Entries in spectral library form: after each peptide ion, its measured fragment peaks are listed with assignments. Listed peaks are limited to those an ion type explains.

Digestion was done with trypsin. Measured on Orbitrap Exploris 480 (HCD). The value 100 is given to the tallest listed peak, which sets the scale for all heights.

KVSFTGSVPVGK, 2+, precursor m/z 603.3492
peak_mz 129.101; rel 100; ion y1-H2O / peak_mz 400.255; rel 48; ion y4 / peak_mz 978.516; rel 38; ion y10 / peak_mz 204.133; rel 28; ion y2 / peak_mz 147.111; rel 24; ion y1 / peak_mz 806.429; rel 19; ion b8
peak_mz 315.199; rel 16; ion b3 / peak_mz 1077.579; rel 15; ion y11 / peak_mz 228.167; rel 10; ion b2 / peak_mz 643.366; rel 9; ion y7 / peak_mz 744.426; rel 9; ion y8 / peak_mz 1002.563; rel 7; ion b10
peak_mz 130.085; rel 7; ion y1-NH3 / peak_mz 187.107; rel 6; ion y2-NH3
Assignment confidence: 99%